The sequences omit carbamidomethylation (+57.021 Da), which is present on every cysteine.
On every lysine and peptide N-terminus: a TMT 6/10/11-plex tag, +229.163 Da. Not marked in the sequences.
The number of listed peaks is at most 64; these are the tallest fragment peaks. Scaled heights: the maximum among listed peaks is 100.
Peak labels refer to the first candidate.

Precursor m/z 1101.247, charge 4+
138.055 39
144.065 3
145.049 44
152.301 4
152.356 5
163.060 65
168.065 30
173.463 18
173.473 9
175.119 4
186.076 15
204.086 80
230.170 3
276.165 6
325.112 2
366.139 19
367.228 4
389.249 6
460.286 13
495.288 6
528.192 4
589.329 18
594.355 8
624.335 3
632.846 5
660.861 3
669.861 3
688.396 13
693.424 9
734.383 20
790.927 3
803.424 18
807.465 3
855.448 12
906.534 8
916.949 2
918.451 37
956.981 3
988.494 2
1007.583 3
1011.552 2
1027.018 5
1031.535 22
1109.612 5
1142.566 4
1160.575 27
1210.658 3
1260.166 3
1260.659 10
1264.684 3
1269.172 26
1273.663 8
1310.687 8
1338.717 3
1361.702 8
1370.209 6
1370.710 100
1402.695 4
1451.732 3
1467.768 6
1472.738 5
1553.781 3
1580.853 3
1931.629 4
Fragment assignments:
m/z 138.055: oxonium HexNAc fragment
m/z 144.065: oxonium HexNAc fragment
m/z 168.065: oxonium HexNAc-2H2O
m/z 175.119: y1
m/z 186.076: oxonium HexNAc-H2O
m/z 204.086: oxonium HexNAc
m/z 230.170: intact tag
m/z 276.165: y2
m/z 366.139: oxonium HexHexNAc
m/z 367.228: b1
m/z 389.249: y3
m/z 460.286: y4
m/z 495.288: b2
m/z 528.192: oxonium Hex2HexNAc
m/z 589.329: y5
m/z 594.355: b3
m/z 624.335: b9-NH3^2
m/z 632.846: b9^2
m/z 688.396: y6
m/z 693.424: b4
m/z 803.424: y7
m/z 807.465: b5
m/z 906.534: b6
m/z 918.451: y8
m/z 1007.583: b7
m/z 1031.535: y9
m/z 1142.566: y10-H2O
m/z 1160.575: y10
m/z 1264.684: b9
m/z 1269.172: Y0^2
m/z 1273.663: y11
m/z 1370.710: Y1^2
m/z 1402.695: y12
Ranked matches:
  HQVVN(+1864.63)VTQEIEIDDVEALTR	90%
PTMs: an N-glycan of composition HexNAc2Hex9 on N5; Molecular formula: C176[13C]4H298N31[15N]O93; Matched intensity: 67%; Protein match: Uncharacterized protein (CTHT_0003710, G0RZP6); Residues: 133-152; Observed mass: 4400.959 Da; Order not shown by the fragments: none

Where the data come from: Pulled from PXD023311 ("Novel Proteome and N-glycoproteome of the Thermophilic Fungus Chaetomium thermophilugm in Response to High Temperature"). This sample is of Thermochaetoides thermophila origin. Sample conditions: strain: CGMCC 3.17990; material: mycelium; medium: CCM medium; time: 3 days growth; temperature: 30, 50 and 55 °C mixed in one TMT set; fraction: 6. Proteins were cut into peptides with trypsin. Instrument: Q Exactive Plus, HCD.